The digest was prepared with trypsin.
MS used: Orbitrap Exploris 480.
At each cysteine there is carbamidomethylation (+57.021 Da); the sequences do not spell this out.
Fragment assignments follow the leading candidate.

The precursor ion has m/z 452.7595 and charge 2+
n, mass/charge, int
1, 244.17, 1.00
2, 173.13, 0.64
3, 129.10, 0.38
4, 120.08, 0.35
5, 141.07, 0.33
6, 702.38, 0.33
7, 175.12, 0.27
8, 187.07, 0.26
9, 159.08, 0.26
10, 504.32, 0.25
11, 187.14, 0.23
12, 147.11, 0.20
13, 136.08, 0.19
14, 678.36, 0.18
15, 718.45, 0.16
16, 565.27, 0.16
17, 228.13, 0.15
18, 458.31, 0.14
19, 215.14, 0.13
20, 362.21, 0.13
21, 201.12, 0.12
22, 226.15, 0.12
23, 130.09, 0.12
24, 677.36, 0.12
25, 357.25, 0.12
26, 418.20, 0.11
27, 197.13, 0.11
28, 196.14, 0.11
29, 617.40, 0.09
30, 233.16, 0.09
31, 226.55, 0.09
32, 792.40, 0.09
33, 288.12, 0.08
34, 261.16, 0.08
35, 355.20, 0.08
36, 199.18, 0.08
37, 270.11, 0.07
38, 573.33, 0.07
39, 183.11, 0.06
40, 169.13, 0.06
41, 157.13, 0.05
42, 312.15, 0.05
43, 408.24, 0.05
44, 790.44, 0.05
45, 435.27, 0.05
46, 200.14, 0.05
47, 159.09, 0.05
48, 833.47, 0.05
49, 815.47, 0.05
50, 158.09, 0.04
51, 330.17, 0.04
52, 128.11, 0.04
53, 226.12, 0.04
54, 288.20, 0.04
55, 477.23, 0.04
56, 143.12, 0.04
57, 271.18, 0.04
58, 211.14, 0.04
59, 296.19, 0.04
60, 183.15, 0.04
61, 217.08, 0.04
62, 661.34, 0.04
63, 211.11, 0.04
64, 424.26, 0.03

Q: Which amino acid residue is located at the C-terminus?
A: Lysine (K).

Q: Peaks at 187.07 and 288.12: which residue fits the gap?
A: The gap equals 101.05 and corresponds to threonine (T), which has a residue mass of 101.05.

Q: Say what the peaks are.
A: 244.17: y2, 129.10: y1-18, 120.08: imm F, 187.07: b2, 159.08: a2, 504.32: y4, 147.11: y1, 718.45: y6, 362.21: internal TIF, 226.15: y2-18, 130.09: y1-17, 357.25: y3, 617.40: y5, 288.12: b3, 270.11: b3-18, 312.15: internal DTI-18, 408.24: y7-18(2+), 833.47: y7, 815.47: y7-18, 330.17: internal DTI, 477.23: internal DTIF

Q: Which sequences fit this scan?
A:
1) ADTIFLPK [very high]

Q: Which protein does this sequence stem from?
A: ABC-type transport system, involved in lipoprotein release, permease component (Ferpe_0099, H9U9R8), residues 71 to 78.

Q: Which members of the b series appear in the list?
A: b2 and b3.

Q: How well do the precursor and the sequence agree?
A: theoretical_mz=452.7606; error=-2.3 ppm.

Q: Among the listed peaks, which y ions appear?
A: y1, y2, y3, y4, y5, y6 and y7.